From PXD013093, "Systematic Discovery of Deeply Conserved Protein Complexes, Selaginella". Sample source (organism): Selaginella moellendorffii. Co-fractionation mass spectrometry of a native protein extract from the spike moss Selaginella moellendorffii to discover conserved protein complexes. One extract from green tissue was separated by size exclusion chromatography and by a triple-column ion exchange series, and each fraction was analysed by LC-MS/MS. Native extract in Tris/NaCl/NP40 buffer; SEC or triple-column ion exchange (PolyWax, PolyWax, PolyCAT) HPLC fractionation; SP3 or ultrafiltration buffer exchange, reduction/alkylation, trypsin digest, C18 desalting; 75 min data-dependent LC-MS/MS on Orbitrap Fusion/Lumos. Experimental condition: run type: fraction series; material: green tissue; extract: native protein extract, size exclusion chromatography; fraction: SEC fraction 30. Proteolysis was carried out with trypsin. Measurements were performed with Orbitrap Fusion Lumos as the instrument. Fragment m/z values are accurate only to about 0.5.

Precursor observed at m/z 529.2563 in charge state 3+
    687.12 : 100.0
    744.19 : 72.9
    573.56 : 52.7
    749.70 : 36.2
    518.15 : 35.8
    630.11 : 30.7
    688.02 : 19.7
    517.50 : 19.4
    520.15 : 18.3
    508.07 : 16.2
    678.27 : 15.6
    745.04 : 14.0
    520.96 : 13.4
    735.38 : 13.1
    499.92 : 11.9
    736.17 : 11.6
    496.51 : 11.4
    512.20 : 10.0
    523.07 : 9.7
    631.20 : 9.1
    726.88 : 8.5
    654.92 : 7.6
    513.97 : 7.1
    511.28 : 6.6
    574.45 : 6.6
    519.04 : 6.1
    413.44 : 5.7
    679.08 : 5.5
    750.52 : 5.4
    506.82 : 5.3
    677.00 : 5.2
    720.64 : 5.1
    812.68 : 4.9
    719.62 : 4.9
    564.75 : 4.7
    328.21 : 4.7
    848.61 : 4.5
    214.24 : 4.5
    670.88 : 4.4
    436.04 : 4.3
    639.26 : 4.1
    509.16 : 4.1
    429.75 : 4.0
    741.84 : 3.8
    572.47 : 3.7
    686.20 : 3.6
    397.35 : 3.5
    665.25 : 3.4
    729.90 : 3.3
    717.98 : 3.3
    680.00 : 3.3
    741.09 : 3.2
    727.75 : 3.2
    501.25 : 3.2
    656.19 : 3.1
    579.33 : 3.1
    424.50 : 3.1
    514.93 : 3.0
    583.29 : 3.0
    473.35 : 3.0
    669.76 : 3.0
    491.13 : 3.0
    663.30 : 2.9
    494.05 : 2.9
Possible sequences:
1. VNNLFHAAM[Oxidation]SNHSK, 0.99
Formula: C67H104N22O21S
Calculated mass: 1584.7467 Da
Precursor mass error: +0.2 ppm
Share of listed intensity explained: 45%
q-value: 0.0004
Residues whose order the peaks leave open: H6-M9, S10-K14
Fragment ions:
b2: 214.24
b3: 328.21
y13+++: 496.51
y9++: 499.92
b9++: 508.07
y10++: 573.56
y11++: 630.11
y12-NH3++ or y12-H2O++: 678.27
y12++: 687.12
y13++: 744.19